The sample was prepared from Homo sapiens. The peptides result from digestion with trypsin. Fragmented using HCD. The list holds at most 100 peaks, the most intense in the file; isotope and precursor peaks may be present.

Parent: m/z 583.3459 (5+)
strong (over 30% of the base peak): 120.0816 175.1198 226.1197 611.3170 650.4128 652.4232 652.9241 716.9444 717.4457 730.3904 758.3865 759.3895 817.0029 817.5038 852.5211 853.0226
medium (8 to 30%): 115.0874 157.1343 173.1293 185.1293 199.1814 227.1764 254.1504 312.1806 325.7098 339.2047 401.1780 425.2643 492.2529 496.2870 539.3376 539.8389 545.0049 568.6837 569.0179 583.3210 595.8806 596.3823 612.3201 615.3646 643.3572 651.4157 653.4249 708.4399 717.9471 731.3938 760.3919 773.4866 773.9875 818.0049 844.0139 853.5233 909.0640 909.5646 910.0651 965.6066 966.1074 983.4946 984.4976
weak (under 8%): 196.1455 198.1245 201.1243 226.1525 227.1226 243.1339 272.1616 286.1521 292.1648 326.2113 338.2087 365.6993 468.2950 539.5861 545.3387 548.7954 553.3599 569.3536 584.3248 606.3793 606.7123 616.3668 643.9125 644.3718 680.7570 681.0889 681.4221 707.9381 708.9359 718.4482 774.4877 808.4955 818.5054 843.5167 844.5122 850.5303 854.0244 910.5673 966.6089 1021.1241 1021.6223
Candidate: DERPLFPQILASIELLARSLPKIHR
Confidence: 99%
Could also be: none close
Mods: none
Precursor mass error: +5.9 ppm
Intensity explained: 93%
Backbone bonds with an ion: 18 of 24
Source protein: Serine/threonine-protein kinase B-raf (BRAF, P15056)
Protein positions: 702-726
Taxon: Homo sapiens
Assignments:
120.0816  Imm-F
157.1343  LA-28 internal
173.1293  SI-28 internal
175.1198  y(1)
185.1293  LA internal
198.1245  PQ-28 internal
199.1814  IL-28 internal
201.1243  SI internal
226.1197  PQ internal
227.1226  PQ internal+i
227.1764  IL internal
243.1339  IE internal
254.1504  LAS-18 internal
272.1616  LAS internal
286.1521  ER internal
312.1806  y(2)
325.7098  y(5)^2
326.2113  y(5)^2+i
339.2047  PQI internal
401.1780  b(3)
425.2643  y(3)
492.2529  b(8)^2
496.2870  ERPL internal
539.3376  y(9)^2
539.8389  y(9)^2+i
545.0049  y(14)^3
545.3387  y(14)^3+i
548.7954  b(9)^2
553.3599  y(4)
568.6837  y(15)^3
569.0179  y(15)^3+i
569.3536  y(15)^3+2i
583.3210  a(5)
584.3248  a(5)+i
595.8806  y(10)^2
596.3823  y(10)^2+i
606.3793  y(16)^3
606.7123  y(16)^3+i
611.3170  b(5)
612.3201  b(5)+i
643.9125  y(11)-17^2
650.4128  y(5)
651.4157  y(5)+i
652.4232  y(11)^2
652.9241  y(11)^2+i
653.4249  y(11)^2+2i
707.9381  y(12)-18^2
708.4399  y(12)-18^2+i
708.9359  y(12)-18^2+2i
716.9444  y(12)^2
717.4457  y(12)^2+i
717.9471  y(12)^2+2i
718.4482  y(12)^2+3i
730.3904  a(6)
731.3938  a(6)+i
758.3865  b(6)
759.3895  b(6)+i
760.3919  b(6)+2i
773.4866  y(13)^2
773.9875  y(13)^2+i
774.4877  y(13)^2+2i
808.4955  y(14)-17^2
817.0029  y(14)^2
817.5038  y(14)^2+i
818.0049  y(14)^2+2i
818.5054  y(14)^2+3i
843.5167  y(15)-18^2
844.0139  y(15)-17^2
844.5122  y(15)-17^2+i
850.5303  y(7)
852.5211  y(15)^2
853.0226  y(15)^2+i
853.5233  y(15)^2+2i
854.0244  y(15)^2+3i
909.0640  y(16)^2
909.5646  y(16)^2+i
910.0651  y(16)^2+2i
910.5673  y(16)^2+3i
965.6066  y(17)^2
966.1074  y(17)^2+i
966.6089  y(17)^2+2i
983.4946  b(8)
984.4976  b(8)+i
1021.1241  y(18)-17^2
1021.6223  y(18)-17^2+i